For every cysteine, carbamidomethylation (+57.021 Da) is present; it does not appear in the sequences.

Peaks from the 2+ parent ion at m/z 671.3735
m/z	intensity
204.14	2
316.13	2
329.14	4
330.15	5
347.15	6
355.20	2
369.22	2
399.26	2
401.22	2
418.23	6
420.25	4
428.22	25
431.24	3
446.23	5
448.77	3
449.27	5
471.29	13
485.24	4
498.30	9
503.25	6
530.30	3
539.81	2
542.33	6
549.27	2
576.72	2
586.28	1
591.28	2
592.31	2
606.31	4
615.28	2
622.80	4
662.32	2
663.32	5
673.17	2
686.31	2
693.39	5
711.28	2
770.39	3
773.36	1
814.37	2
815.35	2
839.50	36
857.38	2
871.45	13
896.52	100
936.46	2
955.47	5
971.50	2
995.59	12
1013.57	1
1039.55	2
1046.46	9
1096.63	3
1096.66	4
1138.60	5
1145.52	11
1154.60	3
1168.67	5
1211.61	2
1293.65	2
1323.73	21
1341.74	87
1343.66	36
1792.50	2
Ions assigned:
471.29 y5
542.33 y6 +A
839.50 y8 +PK[Lactyl]
420.25 y8++
896.52 y9 +G
448.77 y9++
995.59 y10 +V
498.30 y10++
1096.63 y11 +T
347.15 b4
446.23 b5 +V
503.25 b6 +G
871.45 b9 +PK[Lactyl]A
1039.55 b11 +PA
1138.60 b12 +V
539.81 y11-H2O++
329.14 b4-H2O
428.22 b5-H2O
485.24 b6-H2O
418.23 a5
1341.74 parent
355.20 GPK[Lactyl] internal
369.22 PK[Lactyl]A internal
Best match: SSATVGPK[Lactyl]APAVGK
How sure: 90%
Source protein: Histone H2AX (H2ax, P27661)
Location: 121-134
Observed mass: 1340.732 Da
Order not fixed by the main ion series: S1-A3, P7-K8, P10-A11, G13-K14

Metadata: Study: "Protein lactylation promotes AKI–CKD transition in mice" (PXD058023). Sample source (organism): Mus musculus. Experimental condition: material: kidney. Peptides were generated by digestion with trypsin. MS used: timsTOF Pro. Where isotope peaks gave a fragment's charge, it was converted to its singly charged m/z.